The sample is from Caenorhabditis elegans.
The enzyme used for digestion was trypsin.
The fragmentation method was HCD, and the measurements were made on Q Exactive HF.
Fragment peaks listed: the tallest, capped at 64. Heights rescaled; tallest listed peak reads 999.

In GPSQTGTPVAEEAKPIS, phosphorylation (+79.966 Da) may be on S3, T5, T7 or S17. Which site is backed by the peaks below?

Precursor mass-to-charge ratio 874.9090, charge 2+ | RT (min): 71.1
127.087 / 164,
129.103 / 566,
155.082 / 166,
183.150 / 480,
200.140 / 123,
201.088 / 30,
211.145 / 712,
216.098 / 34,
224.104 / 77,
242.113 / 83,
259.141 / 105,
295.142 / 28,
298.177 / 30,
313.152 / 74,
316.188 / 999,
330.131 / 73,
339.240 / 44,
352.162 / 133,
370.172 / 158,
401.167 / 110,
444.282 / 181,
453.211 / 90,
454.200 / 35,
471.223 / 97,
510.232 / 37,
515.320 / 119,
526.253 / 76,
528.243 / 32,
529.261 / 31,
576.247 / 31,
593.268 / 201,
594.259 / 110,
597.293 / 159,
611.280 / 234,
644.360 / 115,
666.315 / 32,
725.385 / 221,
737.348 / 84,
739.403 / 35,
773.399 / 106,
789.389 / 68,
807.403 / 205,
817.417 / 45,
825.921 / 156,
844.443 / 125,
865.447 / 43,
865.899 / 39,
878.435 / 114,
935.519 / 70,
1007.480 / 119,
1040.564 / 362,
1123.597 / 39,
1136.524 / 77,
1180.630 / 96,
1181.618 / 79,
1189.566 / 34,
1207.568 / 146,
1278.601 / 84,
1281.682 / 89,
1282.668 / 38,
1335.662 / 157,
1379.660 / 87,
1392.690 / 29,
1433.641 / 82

The modification lies on T7, hence GPSQTGT[Phospho]PVAEEAKPIS. With the modification on T7 there is a fit to b5 at 471.223, b6 at 528.243 and y12 at 1278.601; with it on T5 there is not. Modification at T7 explains b4 at 370.172, b5 at 471.223 and y13 at 1379.660; modification at S3 does not. A modification at T7 accounts for y3 at 316.188, y4 at 444.282 and y10 at 1040.564, whereas one at S17 does not.

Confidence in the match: 0.99
Identified fragments: 316.188 is y3, 211.145 is PI internal, 183.150 is PI-CO internal, 1040.564 is y10, 807.403 is b9-H3PO4, 444.282 is y4, 155.082 is b2, 127.087 is a2, 597.293 is PVAEEA internal, 370.172 is b4, 1335.662 is b14-H3PO4, 825.921 is precursor-H3PO4++, 1207.568 is b13-H3PO4, 352.162 is b4-H2O, 844.443 is y8, 200.140 is AK internal, 1007.480 is b11-H3PO4, 515.320 is y5, 644.360 is y6, 878.435 is b10-H3PO4, 401.167 is AEEA internal, 773.399 is y7, 471.223 is b5, 1180.630 is y12-H3PO4, 453.211 is b5-H2O, 1281.682 is y13-H3PO4, 1379.660 is y13, 1278.601 is y12, 242.113 is b3, 1433.641 is b14, 1136.524 is b12-H3PO4, 224.104 is b3-H2O, 526.253 is PVAEE internal, 313.152 is PSQ internal, 330.131 is AEE internal, 339.240 is KPI internal, 865.899 is precursor-H2O++, 1123.597 is y11-H3PO4, 510.232 is b6-H2O, 454.200 is b5-NH3, 216.098 is SQ internal, 528.243 is b6, 298.177 is y3-H2O, 201.088 is AE internal, 295.142 is PSQ-H2O internal